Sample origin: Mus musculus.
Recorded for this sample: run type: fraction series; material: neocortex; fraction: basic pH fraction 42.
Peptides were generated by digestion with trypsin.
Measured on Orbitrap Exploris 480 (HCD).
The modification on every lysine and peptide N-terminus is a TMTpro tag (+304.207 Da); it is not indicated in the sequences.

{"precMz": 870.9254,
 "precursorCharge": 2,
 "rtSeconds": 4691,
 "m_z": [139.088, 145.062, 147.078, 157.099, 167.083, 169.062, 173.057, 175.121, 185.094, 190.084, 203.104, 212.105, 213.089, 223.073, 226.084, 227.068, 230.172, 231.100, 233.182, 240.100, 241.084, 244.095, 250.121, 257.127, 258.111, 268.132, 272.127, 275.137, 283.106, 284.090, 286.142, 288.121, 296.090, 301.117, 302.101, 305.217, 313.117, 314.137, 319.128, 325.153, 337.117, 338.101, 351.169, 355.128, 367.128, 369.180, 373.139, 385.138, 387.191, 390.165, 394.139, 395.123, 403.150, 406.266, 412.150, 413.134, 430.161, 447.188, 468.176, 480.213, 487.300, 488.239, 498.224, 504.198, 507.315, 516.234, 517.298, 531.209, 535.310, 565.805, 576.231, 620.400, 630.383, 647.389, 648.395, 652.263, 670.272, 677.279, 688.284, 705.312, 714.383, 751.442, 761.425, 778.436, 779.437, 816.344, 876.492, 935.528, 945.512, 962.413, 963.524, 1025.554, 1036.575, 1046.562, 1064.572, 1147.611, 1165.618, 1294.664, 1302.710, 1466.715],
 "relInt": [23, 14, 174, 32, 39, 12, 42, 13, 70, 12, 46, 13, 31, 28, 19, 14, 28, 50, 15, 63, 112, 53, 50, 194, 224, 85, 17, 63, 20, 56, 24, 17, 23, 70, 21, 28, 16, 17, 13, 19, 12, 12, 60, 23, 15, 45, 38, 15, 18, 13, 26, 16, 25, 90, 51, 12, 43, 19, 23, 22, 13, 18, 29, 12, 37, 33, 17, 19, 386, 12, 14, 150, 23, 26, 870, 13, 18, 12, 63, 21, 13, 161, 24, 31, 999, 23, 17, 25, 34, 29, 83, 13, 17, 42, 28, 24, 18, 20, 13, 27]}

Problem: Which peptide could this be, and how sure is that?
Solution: {"TELMPSTTEGDQQ": 0.99}

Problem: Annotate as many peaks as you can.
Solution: 145.062 -> GD-CO internal; 147.078 -> y_1; 157.099 -> PS-CO internal; 167.083 -> PS-H2O internal; 173.057 -> GD internal; 185.094 -> PS internal; 203.104 -> TT internal; 213.089 -> TE-H2O internal; 231.100 -> TE internal; 244.095 -> DQ internal; 257.127 -> y_2-H2O; 258.111 -> y_2-NH3; 268.132 -> PST-H2O internal; 275.137 -> y_2; 284.090 -> EGD-H2O internal; 286.142 -> PST internal; 288.121 -> TEG internal; 301.117 -> GDQ internal; 302.101 -> EGD internal; 305.217 -> intact tag; 373.139 -> y_3-NH3; 387.191 -> PSTT internal; 390.165 -> y_3; 403.150 -> TEGD internal; 406.266 -> b_1; 430.161 -> y_4-NH3; 447.188 -> y_4; 507.315 -> a_2; 516.234 -> PSTTE internal; 517.298 -> b_2-H2O; 535.310 -> b_2; 576.231 -> y_5; 620.400 -> a_3; 630.383 -> b_3-H2O; 648.395 -> b_3; 677.279 -> y_6; 751.442 -> a_4; 761.425 -> b_4-H2O; 779.437 -> b_4; 876.492 -> b_5; 935.528 -> a_6; 945.512 -> b_6-H2O; 962.413 -> y_9; 963.524 -> b_6; 1036.575 -> a_7; 1046.562 -> b_7-H2O; 1064.572 -> b_7; 1147.611 -> b_8-H2O; 1165.618 -> b_8; 1294.664 -> b_9; 1466.715 -> b_11

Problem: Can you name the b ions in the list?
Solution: b1, b2, b3, b4, b5, b6, b7, b8, b9 and b11.

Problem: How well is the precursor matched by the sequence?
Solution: The expected m/z is 870.9177, making the error +8.8 ppm.

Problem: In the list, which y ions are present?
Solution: y1, y2, y3, y4, y5, y6 and y9.

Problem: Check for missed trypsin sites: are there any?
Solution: Zero.